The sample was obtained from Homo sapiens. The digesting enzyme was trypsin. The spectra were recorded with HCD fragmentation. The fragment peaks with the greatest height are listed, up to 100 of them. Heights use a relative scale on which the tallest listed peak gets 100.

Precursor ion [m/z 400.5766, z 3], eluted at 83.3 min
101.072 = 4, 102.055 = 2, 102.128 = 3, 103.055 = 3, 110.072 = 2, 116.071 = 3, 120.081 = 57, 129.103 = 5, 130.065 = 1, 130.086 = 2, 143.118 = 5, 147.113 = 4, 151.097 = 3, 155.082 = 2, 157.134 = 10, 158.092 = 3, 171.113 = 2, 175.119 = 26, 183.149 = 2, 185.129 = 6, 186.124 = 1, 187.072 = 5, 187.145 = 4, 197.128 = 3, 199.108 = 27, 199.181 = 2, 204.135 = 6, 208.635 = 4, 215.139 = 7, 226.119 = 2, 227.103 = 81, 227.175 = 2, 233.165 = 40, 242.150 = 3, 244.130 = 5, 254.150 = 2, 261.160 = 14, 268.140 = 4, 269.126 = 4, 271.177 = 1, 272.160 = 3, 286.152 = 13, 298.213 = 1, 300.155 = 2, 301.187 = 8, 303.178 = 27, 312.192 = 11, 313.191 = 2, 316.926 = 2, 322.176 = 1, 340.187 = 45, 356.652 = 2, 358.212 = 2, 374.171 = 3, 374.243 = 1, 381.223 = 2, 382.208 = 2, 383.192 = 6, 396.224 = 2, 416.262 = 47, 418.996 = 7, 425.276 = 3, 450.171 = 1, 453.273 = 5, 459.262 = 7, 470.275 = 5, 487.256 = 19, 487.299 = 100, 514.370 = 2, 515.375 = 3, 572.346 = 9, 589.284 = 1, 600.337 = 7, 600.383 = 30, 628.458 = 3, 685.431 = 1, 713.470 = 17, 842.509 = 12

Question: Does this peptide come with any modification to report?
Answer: No.

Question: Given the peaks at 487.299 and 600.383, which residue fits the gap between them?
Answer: The gap is 113.084, which matches leucine or isoleucine (L/I), residue mass 113.084.

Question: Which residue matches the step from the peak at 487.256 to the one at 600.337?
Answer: Subtraction gives 113.081, which matches the residue mass of leucine or isoleucine (L/I) (113.084).

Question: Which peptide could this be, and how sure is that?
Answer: FLPEILALQR
P(correct): 99%

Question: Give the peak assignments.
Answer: imm(Q) (101.072) | imm(E) (102.055) | imm(F) (120.081) | int(LA-CO) (157.134) | y1-NH3 (158.092) | y1 (175.119) | int(LA) (185.129) | int(PE-CO) (199.108) | int(IL-CO) (199.181) | y3^2 (208.635) | int(PE) (227.103) | int(IL) (227.175) | a2 (233.165) | int(LQ) (242.150) | b2 (261.160) | y2-NH3 (286.152) | int(ILA) (298.213) | y2 (303.178) | int(LPE-H2O) (322.176) | int(LPE) (340.187) | b3 (358.212) | y3 (416.262) | int(LPEI) (453.273) | a4 (459.262) | y4-NH3 (470.275) | b4 (487.256) | y4 (487.299) | a5 (572.346) | b5 (600.337) | y5 (600.383) | y6 (713.470) | y7 (842.509)

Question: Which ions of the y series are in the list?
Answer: y1, y2, y3, y4, y5, y6 and y7.

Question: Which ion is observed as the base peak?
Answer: You are looking at y4 at m/z 487.299, which corresponds to the last 4 residues (ALQR), charge 1+.

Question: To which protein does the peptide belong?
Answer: E3 ubiquitin-protein ligase RNF213 (RNF213, Q63HN8), residues 4783 to 4792.